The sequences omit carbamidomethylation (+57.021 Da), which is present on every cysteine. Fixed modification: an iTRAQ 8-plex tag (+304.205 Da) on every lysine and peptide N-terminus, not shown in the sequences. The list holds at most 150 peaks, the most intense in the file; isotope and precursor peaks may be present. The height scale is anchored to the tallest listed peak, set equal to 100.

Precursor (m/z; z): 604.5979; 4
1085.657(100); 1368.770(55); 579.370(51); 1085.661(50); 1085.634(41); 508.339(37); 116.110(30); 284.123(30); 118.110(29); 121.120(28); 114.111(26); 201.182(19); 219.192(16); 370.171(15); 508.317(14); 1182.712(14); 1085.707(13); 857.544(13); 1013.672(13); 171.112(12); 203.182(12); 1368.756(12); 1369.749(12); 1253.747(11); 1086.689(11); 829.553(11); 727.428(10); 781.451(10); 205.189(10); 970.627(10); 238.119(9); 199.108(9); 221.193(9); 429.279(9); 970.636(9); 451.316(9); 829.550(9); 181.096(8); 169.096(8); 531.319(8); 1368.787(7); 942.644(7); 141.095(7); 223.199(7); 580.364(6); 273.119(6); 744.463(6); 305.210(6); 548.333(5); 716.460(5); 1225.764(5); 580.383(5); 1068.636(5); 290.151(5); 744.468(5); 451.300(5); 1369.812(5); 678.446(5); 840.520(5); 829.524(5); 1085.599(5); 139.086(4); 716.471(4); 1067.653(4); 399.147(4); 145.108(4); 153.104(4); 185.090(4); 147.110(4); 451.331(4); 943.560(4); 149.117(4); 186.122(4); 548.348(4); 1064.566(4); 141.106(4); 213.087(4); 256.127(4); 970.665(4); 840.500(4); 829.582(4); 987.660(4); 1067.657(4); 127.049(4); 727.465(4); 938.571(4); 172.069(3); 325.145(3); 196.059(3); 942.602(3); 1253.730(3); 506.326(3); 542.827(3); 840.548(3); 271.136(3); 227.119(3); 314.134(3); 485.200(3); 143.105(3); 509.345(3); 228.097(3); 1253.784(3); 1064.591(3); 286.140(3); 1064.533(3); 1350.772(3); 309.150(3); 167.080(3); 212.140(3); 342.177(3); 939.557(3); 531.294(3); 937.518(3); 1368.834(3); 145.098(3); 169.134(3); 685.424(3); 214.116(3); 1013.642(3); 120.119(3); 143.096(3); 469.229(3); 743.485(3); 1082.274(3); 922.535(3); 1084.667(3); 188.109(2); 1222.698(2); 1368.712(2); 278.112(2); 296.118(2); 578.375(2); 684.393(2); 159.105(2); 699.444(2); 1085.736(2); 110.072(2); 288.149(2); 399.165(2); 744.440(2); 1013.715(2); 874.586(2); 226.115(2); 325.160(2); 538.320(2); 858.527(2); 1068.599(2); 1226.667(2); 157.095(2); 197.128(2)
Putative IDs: {"SRPVILDPADPTGNVAGK": "99%"}
Chemical formula: C92[13C]14H179N29[15N]2O32
Calculated mass: 2414.3743 Da
Cleavages seen: 12 of 17
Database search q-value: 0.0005
Protein: 2'-5' oligoadenylate synthase (OAS1, A0ABI7XVL7)
Position in protein: 297-314
Precursor neutral mass: 2414.362 Da
Fragment annotation: 114.111: reporter ion, 116.110: reporter ion, 118.110: reporter ion, 120.119: reporter ion, 121.120: reporter ion, 238.119: internal-PTG-18, 256.127: internal-PTG, 273.119: internal-TGN, 284.123: internal-DPA, 305.210: whole tag, 314.134: internal-DPT, 342.177: internal-GNVA, 370.171: internal-PTGN, 429.279: b5^2, 451.316: y1, 508.339: y2, 509.345: y2 M+1, 531.319: b2-17, 538.320: internal-PVILD, 548.348: b2, 579.370: y3, 678.446: y4, 716.471: a4, 744.468: b4, 829.553: a5, 840.520: b5-17, 857.544: b5, 942.644: a6, 970.636: b6, 1067.653: b7-18, 1068.636: b7-17, 1085.661: b7, 1182.712: b8, 1225.764: a9, 1253.747: b9, 1350.772: b10-18, 1368.787: b10

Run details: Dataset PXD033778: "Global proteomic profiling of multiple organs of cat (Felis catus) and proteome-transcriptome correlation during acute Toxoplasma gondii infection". The specimen is from Felis catus. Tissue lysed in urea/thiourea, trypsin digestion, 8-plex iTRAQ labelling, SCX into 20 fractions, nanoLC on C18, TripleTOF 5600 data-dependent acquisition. Protein digestion was performed with trypsin. The experiment used TripleTOF 5600 as its mass spectrometer.